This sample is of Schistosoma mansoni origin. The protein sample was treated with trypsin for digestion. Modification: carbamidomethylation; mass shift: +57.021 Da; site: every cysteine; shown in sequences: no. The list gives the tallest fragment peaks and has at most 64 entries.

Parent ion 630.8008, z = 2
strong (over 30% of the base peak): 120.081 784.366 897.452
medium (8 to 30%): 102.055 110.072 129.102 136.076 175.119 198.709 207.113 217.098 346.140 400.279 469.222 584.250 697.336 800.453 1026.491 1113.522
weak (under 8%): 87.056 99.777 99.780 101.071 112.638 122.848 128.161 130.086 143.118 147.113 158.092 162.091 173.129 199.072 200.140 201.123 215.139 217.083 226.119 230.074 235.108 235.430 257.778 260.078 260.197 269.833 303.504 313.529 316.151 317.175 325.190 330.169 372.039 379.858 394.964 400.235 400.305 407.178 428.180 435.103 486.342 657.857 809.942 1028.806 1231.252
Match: FSELSLDMYR
Confidence: firm, 99%
Mods: none | Chemical formula: C56H85N13O18S | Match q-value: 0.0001 | Protein: Protein SCAI (A0A3Q0KKZ4) | Protein positions: 246-255 | Protein's organism: Schistosoma mansoni | Neutral mass: 1259.587 Da
Peaks accounted for: 102.055 (Imm-E), 120.081 (Imm-F), 136.076 (Imm-Y), 158.092 (y1-NH3), 173.129 (internal LS-CO), 175.119 (y1), 199.072 (internal SE-H2O), 201.123 (internal LS), 207.113 (a2), 217.083 (internal SE), 217.098 (b2-H2O), 235.108 (b2), 316.151 (internal SLD), 330.169 (internal SEL), 346.140 (b3-H2O), 469.222 (y3), 584.250 (y4), 697.336 (y5), 784.366 (y6), 897.452 (y7), 1026.491 (y8), 1113.522 (y9)